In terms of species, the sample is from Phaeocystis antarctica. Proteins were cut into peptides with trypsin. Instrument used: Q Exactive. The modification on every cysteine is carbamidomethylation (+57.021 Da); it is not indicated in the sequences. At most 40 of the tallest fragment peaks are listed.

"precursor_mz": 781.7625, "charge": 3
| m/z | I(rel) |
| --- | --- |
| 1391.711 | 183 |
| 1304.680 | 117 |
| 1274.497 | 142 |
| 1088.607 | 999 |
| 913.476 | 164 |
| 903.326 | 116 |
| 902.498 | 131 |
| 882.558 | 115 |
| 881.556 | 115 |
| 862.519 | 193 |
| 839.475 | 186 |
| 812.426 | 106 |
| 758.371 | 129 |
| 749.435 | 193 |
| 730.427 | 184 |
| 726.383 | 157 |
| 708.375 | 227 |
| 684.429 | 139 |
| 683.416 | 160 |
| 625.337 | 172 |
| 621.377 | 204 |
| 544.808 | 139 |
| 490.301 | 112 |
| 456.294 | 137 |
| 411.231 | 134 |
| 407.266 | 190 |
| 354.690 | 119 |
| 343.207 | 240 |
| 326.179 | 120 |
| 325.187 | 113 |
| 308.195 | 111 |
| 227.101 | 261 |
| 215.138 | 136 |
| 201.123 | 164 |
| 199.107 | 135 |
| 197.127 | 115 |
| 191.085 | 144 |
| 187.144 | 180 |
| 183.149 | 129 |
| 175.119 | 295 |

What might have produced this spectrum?
M(+15.99)APPLVTLLSSEPEIQYVALR
Certainty: highly likely

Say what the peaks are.
y1	175.119
internal-TL-CO	187.144
a2	191.085
internal-TL-H2O	197.127
internal-EP-CO	199.107
internal-VT	201.123
internal-TL	215.138
internal-EP	227.101
internal-PPL	308.195
internal-PPLV	407.266
y9++	544.808
y5	621.377
b6	625.337
b7-H2O	708.375
b7	726.383
y6	749.435
b8	839.475
y7	862.519
y9	1088.607
y11	1304.680
y12	1391.711

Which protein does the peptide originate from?
Clathrin/coatomer adaptor adaptin-like N-terminal domain-containing protein (PANT1444_LOCUS19258, A0A7S0NE38), residues 318 to 338.